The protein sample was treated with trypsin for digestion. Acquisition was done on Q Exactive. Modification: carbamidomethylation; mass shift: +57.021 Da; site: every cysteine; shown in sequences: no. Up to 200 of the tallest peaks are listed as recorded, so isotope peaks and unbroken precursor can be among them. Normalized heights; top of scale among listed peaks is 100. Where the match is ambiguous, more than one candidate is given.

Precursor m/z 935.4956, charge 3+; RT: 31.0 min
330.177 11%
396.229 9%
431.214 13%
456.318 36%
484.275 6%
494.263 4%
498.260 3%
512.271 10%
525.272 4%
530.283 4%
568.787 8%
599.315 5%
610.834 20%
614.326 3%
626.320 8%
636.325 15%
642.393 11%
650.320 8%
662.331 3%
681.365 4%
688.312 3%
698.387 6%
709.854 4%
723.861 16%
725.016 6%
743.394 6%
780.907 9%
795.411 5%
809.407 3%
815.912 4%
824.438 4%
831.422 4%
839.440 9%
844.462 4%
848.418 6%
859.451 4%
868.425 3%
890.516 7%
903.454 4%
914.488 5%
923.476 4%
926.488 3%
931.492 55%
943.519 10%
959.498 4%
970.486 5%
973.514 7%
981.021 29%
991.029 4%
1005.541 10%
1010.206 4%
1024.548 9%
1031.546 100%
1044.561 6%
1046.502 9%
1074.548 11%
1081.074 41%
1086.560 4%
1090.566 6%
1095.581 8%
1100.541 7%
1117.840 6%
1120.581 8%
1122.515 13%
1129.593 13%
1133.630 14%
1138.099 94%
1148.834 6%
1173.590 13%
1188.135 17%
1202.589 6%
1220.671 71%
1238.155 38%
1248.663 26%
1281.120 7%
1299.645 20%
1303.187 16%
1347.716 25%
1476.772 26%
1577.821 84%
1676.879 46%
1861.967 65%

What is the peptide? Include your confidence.
SLETVNVTVGQVTEVDKDTFWPIVK, secure

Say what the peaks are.
431.214,b4+
456.318,y4+
494.263,y8-H2O++
512.271,b5-H2O+
530.283,b5+
626.320,b6-H2O+
642.393,y5+
743.394,b7+
780.907,y13-NH3++
890.516,y7+
926.488,b9-NH3+
931.492,y16++
943.519,b9+
981.021,y17++
1005.541,y8+
1031.546,y18++
1081.074,y19++
1129.593,y20-NH3++
1133.630,y9+
1138.099,y20++
1238.155,y22++
1248.663,y10+
1347.716,y11+
1476.772,y12+
1577.821,y13+
1676.879,y14+
1861.967,y16+

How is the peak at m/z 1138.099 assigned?
The peak at m/z 1138.099 is the ion y20++, which here means the last 20 residues (NVTVGQVTEVDKDTFWPIVK), charge 2+.

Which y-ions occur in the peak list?
y4, y5, y7, y8, y9, y10, y11, y12, y13, y14, y16, y17, y18, y19, y20 and y22.